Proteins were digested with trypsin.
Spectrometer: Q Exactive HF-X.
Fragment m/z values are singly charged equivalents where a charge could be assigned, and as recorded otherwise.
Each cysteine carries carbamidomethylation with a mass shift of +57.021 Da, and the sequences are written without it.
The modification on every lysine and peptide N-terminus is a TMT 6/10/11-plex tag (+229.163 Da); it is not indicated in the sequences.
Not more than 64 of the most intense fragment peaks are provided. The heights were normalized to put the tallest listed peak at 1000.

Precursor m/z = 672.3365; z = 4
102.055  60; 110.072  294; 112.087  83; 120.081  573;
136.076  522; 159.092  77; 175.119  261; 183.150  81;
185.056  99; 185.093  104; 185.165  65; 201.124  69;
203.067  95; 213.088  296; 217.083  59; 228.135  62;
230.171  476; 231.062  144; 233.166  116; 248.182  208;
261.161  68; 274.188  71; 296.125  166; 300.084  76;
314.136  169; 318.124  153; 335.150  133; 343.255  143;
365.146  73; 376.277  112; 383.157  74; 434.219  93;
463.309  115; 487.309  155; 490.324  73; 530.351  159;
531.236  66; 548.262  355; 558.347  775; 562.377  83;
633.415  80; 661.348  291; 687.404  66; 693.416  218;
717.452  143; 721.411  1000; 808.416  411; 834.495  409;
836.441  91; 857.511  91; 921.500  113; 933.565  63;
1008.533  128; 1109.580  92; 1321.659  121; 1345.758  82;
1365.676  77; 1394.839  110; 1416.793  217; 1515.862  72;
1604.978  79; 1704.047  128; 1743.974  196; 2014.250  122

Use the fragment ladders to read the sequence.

Taking the precursor at m/z 672.3365 with its charge of 4+, we get a neutral mass of 2685.317 Da.

Take water plus a proton (19.018) as the start and read the y series from the C-terminus:
y1 175.119: +156.101 = R
y2 335.150: +160.031 = C(+57.02)
y3 434.219: +99.069 = V
y4 548.262: +114.043 = N
y5 661.348: +113.086 = L/I
y6 808.416: +147.068 = F
y7 921.500: +113.084 = L/I
y8 1008.533: +87.033 = S
y9 1109.580: +101.047 = T
y11 1321.659: +212.079 = a gap that may be D + P (this step gives no order)
Spacing between the final y ion and MH+: 1364.67 = an unassigned stretch

b ladder from the N-terminus, baseline proton = 1.007:
b1 343.255: +342.248 = L/I with the terminal +229.16
b3 487.309: +144.054 = a gap that may be G + S (this step gives no order)
b4 558.347: +71.038 = A
b5 721.411: +163.064 = Y
b6 834.495: +113.084 = L/I
b7 933.565: +99.070 = V
b 1365.676: +432.111 = an unassigned stretch

Result: L{144.054}AYLV{432.111}{212.079}TSLFLNVCR, incomplete where a mass is shown. Read L as L or I.

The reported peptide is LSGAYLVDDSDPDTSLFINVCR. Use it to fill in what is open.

144.054 = SG (calculated 144.053)
432.111 = DDSD (calculated 432.113)
212.079 = PD (calculated 212.080)
Calculated mass 2685.316 Da; observed 2685.317 Da.

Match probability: 99%
Explained peaks:
m/z 175.119: y1
m/z 335.150: y2
m/z 434.219: y3
m/z 548.262: y4
m/z 661.348: y5
m/z 808.416: y6
m/z 921.500: y7
m/z 1008.533: y8
m/z 1109.580: y9
m/z 1321.659: y11
m/z 343.255: b1
m/z 487.309: b3
m/z 558.347: b4
m/z 721.411: b5
m/z 834.495: b6
m/z 933.565: b7
m/z 1365.676: b11
m/z 318.124: y2-17
m/z 531.236: y4-17
m/z 530.351: a4
m/z 693.416: a5
m/z 185.056: internal DS-18
m/z 185.093: internal DP-28
m/z 201.124: internal SL
m/z 203.067: internal DS
m/z 213.088: internal DP
m/z 217.083: internal DT
m/z 228.135: internal IN
m/z 231.062: internal DD
m/z 233.166: internal LF-28
m/z 261.161: internal LF
m/z 296.125: internal PDT-18
m/z 314.136: internal PDT
m/z 112.087: Imm-R-17
m/z 120.081: Imm-F
m/z 136.076: Imm-Y
m/z 230.171: intact tag